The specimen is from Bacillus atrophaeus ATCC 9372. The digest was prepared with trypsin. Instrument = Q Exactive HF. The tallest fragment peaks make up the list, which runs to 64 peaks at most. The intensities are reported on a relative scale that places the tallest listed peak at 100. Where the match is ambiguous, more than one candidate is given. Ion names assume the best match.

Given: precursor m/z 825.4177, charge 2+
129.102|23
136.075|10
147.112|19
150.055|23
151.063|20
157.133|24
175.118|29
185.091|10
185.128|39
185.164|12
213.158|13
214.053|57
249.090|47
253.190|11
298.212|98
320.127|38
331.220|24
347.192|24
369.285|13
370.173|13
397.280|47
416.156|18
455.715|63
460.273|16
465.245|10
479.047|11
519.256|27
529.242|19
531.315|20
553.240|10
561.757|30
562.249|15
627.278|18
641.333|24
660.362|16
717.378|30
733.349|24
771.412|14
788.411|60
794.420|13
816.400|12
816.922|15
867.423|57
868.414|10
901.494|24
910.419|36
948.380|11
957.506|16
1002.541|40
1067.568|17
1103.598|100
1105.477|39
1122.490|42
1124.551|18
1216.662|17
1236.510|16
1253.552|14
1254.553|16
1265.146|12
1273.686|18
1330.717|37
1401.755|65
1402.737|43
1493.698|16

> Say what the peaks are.
129.102 y1-H2O, 147.112 y1, 185.091 b2-CH4SO, 249.090 b2, 320.127 b3, 347.192 y3, 370.173 b5-CH4SO, 416.156 b5-H2O, 460.273 y4, 529.242 b6-H2O, 531.315 y5, 660.362 y6, 717.378 y7, 788.411 y8, 816.922 prec-NH3²⁺, 901.494 y9, 1002.541 y10, 1103.598 y11, 1216.662 y12, 1273.686 y13, 1330.717 y14, 1401.755 y15

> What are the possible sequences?
TM[Oxidation]AGGITTIAGEAIAEK
Certainty: probable
Lower-ranked matches: AILVMPDTMSMERR, unlikely
Another sequence also explains some of the peaks.

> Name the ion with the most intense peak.
What appears at m/z 1103.598 is y11, namely the last 11 residues (TTIAGEAIAEK), charge 1+.